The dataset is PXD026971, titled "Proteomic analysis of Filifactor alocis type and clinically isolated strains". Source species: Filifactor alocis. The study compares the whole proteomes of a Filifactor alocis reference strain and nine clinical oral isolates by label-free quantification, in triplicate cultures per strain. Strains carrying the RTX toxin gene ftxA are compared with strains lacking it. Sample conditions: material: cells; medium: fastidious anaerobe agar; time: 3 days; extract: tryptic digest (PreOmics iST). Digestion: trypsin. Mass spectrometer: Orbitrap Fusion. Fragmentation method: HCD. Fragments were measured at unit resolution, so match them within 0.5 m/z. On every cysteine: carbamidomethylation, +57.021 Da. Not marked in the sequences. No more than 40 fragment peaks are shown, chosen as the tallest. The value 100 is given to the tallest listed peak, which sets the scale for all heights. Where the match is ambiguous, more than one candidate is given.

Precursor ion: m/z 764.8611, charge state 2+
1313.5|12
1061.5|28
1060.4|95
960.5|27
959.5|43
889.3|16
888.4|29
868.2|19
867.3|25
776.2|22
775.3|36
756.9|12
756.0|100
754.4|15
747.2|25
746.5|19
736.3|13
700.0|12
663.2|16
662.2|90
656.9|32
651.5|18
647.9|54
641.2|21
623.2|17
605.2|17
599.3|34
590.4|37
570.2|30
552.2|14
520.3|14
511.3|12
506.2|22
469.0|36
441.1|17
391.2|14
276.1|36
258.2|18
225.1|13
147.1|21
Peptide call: SEN[Deamidated]HTALIGVDDEK [confident, 98%]
Modifications: deamidation on N3 | Formula: C63H101N17O27 | Intensity explained: 86% | Source protein: Transcriptional regulator (HMPREF0389_01517, D6GTS8) | Organism: Filifactor alocis | Precursor neutral mass: 1527.708 Da | Residues the ladder does not order: S1-E2
Fragment assignments: 147.1 [y1]; 258.2 [y2-H2O]; 276.1 [y2]; 391.2 [y3]; 441.1 [a4]; 469.0 [b4]; 506.2 [y4]; 552.2 [b5-H2O]; 570.2 [b5]; 590.4 [y11-H2O^2]; 599.3 [y11^2]; 605.2 [y5]; 623.2 [b6-H2O]; 641.2 [b6]; 647.9 [y12-H2O^2]; 656.9 [y12^2]; 662.2 [y6]; 663.2 [y6+i]; 736.3 [b7-H2O]; 754.4 [b7]; 756.0 [parent-H2O^2]; 775.3 [y7]; 776.2 [y7+i]; 867.3 [b8]; 888.4 [y8]; 889.3 [y8+i]; 959.5 [y9]; 960.5 [y9+i]; 1060.4 [y10]; 1061.5 [y10+i]